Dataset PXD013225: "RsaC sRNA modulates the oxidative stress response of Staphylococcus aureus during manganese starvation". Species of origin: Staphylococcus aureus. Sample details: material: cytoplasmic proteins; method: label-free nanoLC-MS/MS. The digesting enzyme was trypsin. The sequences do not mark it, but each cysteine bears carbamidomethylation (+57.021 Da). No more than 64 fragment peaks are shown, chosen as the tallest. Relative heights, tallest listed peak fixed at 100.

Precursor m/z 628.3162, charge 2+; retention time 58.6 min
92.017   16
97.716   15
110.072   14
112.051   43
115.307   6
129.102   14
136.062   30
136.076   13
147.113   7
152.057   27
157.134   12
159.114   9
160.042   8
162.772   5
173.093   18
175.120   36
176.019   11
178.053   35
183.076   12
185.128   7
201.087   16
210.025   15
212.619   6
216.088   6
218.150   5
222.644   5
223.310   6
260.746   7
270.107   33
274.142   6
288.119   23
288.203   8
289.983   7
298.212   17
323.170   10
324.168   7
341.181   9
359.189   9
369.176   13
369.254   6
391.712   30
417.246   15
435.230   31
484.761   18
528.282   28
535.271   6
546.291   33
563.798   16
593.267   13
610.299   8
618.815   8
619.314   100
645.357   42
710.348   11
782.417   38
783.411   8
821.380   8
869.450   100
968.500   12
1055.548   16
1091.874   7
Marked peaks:
175.12 y1
417.25 y3
546.29 y4
645.36 y5
782.42 y6
391.71 y6++
869.45 y7
435.23 y7++
484.76 y8++
1055.55 y9
528.28 y9++
563.80 y10++
201.09 b2
288.12 b3
710.35 b7
183.08 b2-H2O
270.11 b3-H2O
369.18 b4-H2O
593.27 b6-H2O
821.38 b8-H2O
173.09 a2
619.31 precursor-H2O++
274.14 SVS internal
324.17 VSH internal
110.07 H immonium
Sequence: EASVSHVEIER
ID confidence: very strong
Other possibilities: none close
Calculated mass: 1254.6204 Da; Share of listed intensity explained: 61%; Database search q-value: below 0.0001; Protein: Small ribosomal subunit protein uS3 (rpsC, P66552); Protein positions: 48-58